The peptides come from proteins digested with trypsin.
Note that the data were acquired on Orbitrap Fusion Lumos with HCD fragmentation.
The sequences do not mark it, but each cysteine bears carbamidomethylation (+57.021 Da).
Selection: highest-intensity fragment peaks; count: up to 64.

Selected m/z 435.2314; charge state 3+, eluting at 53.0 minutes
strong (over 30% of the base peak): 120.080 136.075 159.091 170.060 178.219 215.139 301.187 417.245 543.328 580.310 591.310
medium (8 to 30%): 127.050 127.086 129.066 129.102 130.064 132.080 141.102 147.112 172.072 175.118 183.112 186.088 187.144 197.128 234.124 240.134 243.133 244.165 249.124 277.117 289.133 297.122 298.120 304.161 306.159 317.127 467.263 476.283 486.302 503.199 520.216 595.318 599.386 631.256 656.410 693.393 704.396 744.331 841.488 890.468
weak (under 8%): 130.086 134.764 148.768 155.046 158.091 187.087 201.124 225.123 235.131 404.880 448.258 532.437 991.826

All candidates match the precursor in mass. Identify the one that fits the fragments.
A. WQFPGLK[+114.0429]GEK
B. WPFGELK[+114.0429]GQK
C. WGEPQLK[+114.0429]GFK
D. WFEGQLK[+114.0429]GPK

Which one? D, WFEGQLK[+114.0429]GPK. Matched b and y ions by option: 1 for A, 1 for B, 1 for C and 7 for D.

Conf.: 0.99
Interpreted peaks:
ion	m/z
immonium F	120.080
y1-H2O	129.102
y1-NH3	130.086
y1	147.112
immonium W	159.091
y2	244.165
y3	301.187
a2	306.159
b4	520.216
y4	543.328
b5-NH3	631.256
y5	656.410
b6-NH3	744.331
y7	841.488